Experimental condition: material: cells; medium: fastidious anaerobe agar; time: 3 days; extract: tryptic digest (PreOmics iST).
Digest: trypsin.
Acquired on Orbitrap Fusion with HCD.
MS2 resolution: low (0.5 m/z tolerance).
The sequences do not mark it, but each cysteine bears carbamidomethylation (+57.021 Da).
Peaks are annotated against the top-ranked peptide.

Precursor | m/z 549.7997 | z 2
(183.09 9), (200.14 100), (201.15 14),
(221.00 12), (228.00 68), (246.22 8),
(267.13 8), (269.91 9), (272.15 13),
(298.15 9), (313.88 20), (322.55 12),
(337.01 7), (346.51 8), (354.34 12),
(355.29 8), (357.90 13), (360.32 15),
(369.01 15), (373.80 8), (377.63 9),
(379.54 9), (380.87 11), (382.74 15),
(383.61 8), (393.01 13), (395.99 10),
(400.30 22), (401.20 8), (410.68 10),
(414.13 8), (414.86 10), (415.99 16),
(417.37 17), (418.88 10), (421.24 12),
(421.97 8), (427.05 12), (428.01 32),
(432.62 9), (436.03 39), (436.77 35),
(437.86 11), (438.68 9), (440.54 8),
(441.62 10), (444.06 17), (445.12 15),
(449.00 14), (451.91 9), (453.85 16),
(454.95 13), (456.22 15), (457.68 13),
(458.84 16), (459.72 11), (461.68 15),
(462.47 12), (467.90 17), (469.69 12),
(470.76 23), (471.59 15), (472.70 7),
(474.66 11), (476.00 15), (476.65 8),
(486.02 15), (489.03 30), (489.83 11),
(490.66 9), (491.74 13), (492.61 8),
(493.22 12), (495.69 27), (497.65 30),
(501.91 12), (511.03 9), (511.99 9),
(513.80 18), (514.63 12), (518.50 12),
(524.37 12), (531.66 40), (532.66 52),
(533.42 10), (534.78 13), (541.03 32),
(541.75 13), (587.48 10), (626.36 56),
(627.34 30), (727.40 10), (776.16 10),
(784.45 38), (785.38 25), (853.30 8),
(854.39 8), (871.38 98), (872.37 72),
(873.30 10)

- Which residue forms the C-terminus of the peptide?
  That is arginine (R).

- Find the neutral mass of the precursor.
  In daltons, 1097.585, from (m/z − 1.00728) × 2.

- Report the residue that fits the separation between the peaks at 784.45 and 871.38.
  A difference of 86.93 is observed; it matches serine (S), residue mass 87.03.

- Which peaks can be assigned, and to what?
  y2 (272.15), y3 (400.30), y5 (626.36), y6 (727.40), y7 (784.45), y8 (871.38), b2 (228.00), b8++ (414.13), b3-NH3 (298.15), b5-NH3 (456.22), a2 (200.14), precursor-H2O++ (541.03), y3 13C (401.20), y5 13C (627.34)

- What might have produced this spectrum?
  NLSGTPEKPR
Certainty: 99%
Close rivals: -

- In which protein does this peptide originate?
  Large ribosomal subunit protein uL18 (rplR, D6GQ56), residues 21 to 30.

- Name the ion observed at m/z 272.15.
  The signal at m/z 272.15 is annotated y2: the last 2 residues (PR), charge 1+.